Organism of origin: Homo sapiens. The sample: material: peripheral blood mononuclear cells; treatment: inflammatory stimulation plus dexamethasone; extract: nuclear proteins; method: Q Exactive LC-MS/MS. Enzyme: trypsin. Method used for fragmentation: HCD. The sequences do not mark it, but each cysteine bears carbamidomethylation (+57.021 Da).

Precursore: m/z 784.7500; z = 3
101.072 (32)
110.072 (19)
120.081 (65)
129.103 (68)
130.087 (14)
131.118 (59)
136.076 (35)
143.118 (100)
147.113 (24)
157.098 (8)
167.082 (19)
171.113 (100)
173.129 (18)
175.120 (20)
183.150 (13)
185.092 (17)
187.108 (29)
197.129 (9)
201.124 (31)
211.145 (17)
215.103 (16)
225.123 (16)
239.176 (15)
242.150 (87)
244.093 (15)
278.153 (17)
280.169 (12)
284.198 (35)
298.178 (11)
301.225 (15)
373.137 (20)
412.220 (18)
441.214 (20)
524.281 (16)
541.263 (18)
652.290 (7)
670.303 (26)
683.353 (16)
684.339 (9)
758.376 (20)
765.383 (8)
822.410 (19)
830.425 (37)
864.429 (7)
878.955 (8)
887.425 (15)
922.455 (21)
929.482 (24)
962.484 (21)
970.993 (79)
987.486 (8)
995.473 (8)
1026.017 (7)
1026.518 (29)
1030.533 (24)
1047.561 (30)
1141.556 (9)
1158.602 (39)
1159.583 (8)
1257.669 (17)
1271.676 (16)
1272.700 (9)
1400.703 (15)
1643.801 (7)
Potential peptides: {"AVLQPSINEEIQTVFNKYMK": "99%"}
Calculated mass: 2351.2195 Da | Explained intensity: 75% | Bonds covered: 17 of 19 | Source protein: Deoxynucleotidyltransferase terminal-interacting protein 1 (DNTTIP1, Q9H147)
Matched peaks:
* 171.113 = b2
* 143.118 = a2
* 242.150 = int LQ
* 970.993 = y16^2
* 129.103 = y1-18
* 120.081 = imm. F
* 1158.602 = y9
* 830.425 = y6
* 284.198 = b3
* 136.076 = imm. Y
* 101.072 = imm. Q
* 201.124 = int SI
* 1026.518 = y17-17^2
* 670.303 = int PSINEE
* 929.482 = y7
* 1030.533 = y8
* 147.113 = y1
* 962.484 = y16-17^2
* 922.455 = y15^2
* 373.137 = int NEE
* 441.214 = y3
* 822.410 = y13^2
* 167.082 = int PS-18
* 173.129 = int SI-28
* 541.263 = int PSINE
* 412.220 = int PSIN
* 185.092 = int PS
* 278.153 = y2
* 683.353 = y5
* 1271.676 = y10
* 1400.703 = y11
* 244.093 = int NE
* 130.087 = y1-17
* 298.178 = int PSI
* 1141.556 = y9-17
* 765.383 = y12^2
* 157.098 = int PS-28
* 878.955 = y14^2
* 1026.017 = y17-18^2
* 1643.801 = y13